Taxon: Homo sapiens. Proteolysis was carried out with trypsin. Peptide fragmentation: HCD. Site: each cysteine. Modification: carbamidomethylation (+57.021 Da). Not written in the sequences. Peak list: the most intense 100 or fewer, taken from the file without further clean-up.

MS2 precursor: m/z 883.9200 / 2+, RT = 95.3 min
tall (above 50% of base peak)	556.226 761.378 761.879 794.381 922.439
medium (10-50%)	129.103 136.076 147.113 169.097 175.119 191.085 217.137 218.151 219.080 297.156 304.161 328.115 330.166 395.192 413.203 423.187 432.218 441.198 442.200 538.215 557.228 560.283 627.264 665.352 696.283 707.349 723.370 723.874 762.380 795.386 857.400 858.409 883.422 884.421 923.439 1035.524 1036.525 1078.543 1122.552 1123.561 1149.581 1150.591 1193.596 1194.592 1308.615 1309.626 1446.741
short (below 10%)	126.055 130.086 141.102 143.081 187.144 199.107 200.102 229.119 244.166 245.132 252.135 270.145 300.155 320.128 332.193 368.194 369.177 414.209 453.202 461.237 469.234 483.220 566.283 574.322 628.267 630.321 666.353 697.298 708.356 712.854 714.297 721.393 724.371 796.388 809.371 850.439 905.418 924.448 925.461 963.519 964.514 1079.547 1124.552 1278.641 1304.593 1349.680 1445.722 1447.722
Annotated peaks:
m/z 175.119: y1 +R
m/z 304.161: y2 +E
m/z 432.218: y3 +Q
m/z 560.283: y4 +Q
m/z 707.349: y5 +F
m/z 794.381: y6 +S
m/z 922.439: y7 +Q
m/z 1035.524: y8 +L
m/z 1122.552: y9 +S
m/z 1193.596: y10 +A
m/z 1308.615: y11 +D
m/z 414.209: y3-H2O
m/z 905.418: y7-NH3
m/z 453.202: y7-NH3^2
m/z 328.115: b3-H2O
m/z 441.198: b4-H2O
m/z 556.226: b5-H2O
m/z 627.264: b6-H2O
m/z 714.297: b7-H2O
m/z 229.119: LD internal
m/z 300.155: LDA internal
m/z 330.166: DTL internal
m/z 442.200: b4-H2O+i
m/z 557.228: b5-H2O+i
m/z 628.267: b6-H2O+i
m/z 708.356: y5+i
m/z 795.386: y6+i
m/z 796.388: y6+2i
m/z 923.439: y7+i
m/z 924.448: y7+2i
m/z 1036.525: y8+i
m/z 1123.561: y9+i
m/z 1194.592: y10+i
m/z 1309.626: y11+i
Candidates, best first:
1. Q(deam)DTLDASLQSFQQER 90%
2. QDTLDASLQSFQQER picked at isotope +1 10%
A deamidated peptide is hard to tell from a heavier isotope of the unmodified one.
Modifications: deamidation on Q1
Molecular formula: C73H115N21O30
Precursor error: +7.7 ppm
Explained intensity: 45%
Cleavages seen: 11 of 14
Protein match: Spectrin alpha chain, erythrocytic 1 (SPTA1, P02549)